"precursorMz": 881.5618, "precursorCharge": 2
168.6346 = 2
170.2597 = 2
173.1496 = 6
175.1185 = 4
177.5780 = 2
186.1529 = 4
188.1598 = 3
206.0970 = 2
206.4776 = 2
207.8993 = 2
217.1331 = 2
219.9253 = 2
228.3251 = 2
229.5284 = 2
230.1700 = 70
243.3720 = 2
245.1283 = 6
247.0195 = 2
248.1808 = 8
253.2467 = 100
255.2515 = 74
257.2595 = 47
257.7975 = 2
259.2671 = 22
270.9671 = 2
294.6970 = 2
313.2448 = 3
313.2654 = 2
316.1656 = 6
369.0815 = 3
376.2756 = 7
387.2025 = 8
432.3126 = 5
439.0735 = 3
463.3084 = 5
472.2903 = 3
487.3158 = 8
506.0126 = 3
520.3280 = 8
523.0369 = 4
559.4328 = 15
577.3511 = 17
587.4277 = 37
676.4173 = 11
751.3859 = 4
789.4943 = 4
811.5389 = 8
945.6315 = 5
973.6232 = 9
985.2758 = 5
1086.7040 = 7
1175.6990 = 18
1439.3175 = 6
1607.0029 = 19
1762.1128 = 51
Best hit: (+229.16)-K(+229.16)PFAAIVGGSK(+229.16) (99%)
PTMs: a TMT 6/10/11-plex tag on the N-terminus, a TMT 6/10/11-plex tag on K1 and a TMT 6/10/11-plex tag on K11; Calculated mass: 1761.1121 Da; Intensity explained: 43%; Bonds covered: 7 of 10; From protein: Phosphoglycerate kinase (KIW84_010284, A0A9D5BBA5); Residues: 286-296; Protein's organism: Pisum sativum; Measured neutral mass: 1761.109 Da; Order taken from the database: P2-A5
Ion assignments:
y1 376.2756
y2 463.3084
y3 520.3280
y4 577.3511
y5 676.4173
y10 1175.6990
b1 587.4277
b5 973.6232
b5(2+) 487.3158
b6 1086.7040
a1 559.4328
a5 945.6315
precursor 1762.1128
int. PFA 316.1656
int. PFAA 387.2025
cleaved tag 230.1700

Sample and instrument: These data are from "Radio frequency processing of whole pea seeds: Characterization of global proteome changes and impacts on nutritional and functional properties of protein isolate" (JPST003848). Species: Lathyrus oleraceus subsp. oleraceus. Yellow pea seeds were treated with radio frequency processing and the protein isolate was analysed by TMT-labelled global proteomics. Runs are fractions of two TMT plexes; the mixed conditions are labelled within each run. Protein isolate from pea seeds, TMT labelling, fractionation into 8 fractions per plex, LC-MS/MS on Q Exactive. Sample conditions: material: seed protein isolate. Peptides were produced with trypsin as the protease. Acquisition instrument: Q Exactive.